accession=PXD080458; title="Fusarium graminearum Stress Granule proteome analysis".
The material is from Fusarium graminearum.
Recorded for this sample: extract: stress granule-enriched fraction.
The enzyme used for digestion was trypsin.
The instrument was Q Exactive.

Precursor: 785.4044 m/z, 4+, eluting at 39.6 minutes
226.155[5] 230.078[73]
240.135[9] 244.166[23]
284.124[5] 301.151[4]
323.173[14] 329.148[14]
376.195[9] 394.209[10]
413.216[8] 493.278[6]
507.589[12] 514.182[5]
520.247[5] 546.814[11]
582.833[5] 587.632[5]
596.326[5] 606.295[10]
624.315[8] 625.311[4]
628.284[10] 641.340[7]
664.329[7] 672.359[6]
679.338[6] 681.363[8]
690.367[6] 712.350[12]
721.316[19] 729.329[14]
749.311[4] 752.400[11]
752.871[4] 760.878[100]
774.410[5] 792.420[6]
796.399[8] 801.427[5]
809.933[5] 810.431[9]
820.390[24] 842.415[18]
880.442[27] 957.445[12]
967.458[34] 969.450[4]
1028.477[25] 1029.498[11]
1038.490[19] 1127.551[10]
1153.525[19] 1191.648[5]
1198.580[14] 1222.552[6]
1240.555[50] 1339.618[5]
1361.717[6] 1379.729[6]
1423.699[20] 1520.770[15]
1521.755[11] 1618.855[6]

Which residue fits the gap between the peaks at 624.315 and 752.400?
The observed gap, 128.085, agrees with the residue mass of lysine (K), 128.095.

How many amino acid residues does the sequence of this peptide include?
The peptide is 30 residues long.

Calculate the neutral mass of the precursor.
The m/z less the proton mass (1.00728), all multiplied by 4, is 3137.588 Da.

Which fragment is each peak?
376.195 [y3 +NSR]; 628.284 [y5 +HD]; 729.329 [y6 +T]; 842.415 [y7 +I]; 957.445 [y8 +D]; 1028.477 [y9 +A]; 1127.551 [y10 +V]; 1198.580 [y11 +A]; 1423.699 [y13 +PQ]; 712.350 [y13(2+)]; 1520.770 [y14 +P]; 760.878 [y14(2+)]; 507.589 [y14(3+)]; 796.399 [y15(2+) +A]; 880.442 [y17(2+) +PA]; 413.216 [b3 +[Acetyl]-VDR]; 624.315 [b5 +PN]; 752.400 [b6 +K]; 1191.648 [b11]; 596.326 [b11(2+)]; 1379.729 [b13 +ST]; 690.367 [b13(2+)]; 774.410 [b15(2+) +PA]; 1618.855 [b16 +A]; 809.933 [b16(2+)]; 606.295 [b5-H2O]; 1361.717 [b13-H2O]; 681.363 [b13-H2O(2+)]; 801.427 [b16-NH3(2+)]; 226.155 [int. KP]; 230.078 [int. DN]; 240.135 [int. PAA]; 323.173 [int. PPQ]; 394.209 [int. APPQ]; 493.278 [int. PPQAV]; 810.431 [b16(2+) 13C]

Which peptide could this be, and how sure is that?
[Acetyl]-VDRPNKPSALASTPAAPPQAVADITHDNSR (confidence 0.99)

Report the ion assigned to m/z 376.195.
That's y3 at m/z 376.195, in other words the last 3 residues (NSR), charge 1+.

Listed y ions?
y3, y5, y6, y7, y8, y9, y10, y11, y13, y14, y15 and y17.

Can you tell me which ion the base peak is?
It is y14(2+) at m/z 760.878: the last 14 residues (PPQAVADITHDNSR), charge 2+.